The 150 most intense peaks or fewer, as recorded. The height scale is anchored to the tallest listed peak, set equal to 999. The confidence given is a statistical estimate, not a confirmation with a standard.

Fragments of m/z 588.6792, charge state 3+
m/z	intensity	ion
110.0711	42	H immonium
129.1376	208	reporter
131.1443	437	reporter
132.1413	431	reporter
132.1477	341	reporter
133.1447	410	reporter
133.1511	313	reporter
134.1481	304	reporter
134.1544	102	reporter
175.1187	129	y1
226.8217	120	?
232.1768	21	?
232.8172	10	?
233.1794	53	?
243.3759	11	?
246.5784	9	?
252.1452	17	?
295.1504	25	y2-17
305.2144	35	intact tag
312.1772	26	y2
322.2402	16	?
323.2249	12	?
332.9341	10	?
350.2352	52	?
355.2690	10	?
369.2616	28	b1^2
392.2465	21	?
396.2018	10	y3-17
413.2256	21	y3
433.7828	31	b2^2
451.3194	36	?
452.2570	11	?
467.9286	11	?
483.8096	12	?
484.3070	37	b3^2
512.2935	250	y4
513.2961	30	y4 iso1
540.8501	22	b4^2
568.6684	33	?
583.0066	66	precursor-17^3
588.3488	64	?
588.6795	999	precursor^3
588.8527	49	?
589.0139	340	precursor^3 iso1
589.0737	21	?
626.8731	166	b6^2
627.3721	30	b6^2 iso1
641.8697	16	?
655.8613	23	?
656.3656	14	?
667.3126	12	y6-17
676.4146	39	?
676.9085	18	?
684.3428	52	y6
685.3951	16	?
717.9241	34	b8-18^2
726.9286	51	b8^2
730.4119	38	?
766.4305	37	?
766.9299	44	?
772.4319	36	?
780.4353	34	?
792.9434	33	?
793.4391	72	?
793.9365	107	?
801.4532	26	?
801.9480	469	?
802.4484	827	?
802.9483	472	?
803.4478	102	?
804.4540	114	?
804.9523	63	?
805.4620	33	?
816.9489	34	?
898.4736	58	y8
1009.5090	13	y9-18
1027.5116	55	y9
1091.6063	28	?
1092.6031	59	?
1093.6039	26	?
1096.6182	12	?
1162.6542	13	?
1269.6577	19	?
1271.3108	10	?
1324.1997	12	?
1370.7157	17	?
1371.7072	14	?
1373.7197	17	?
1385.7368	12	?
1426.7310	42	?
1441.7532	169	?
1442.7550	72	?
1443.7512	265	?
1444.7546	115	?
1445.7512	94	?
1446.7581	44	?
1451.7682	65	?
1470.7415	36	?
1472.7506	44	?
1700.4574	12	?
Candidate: [TMTpro]-K[TMTpro]ETLGDVTHR [99%]
Modifications: a TMTpro tag on the N-terminus and a TMTpro tag on K1
Calculated monoisotopic mass: 1763.0187 Da
Mass error: -1.6 ppm
Intensity explained: 53%
Order not shown by the fragments: G5-D6

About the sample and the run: Enzymatic digestion was performed using trypsin. MS used: Orbitrap Fusion Lumos.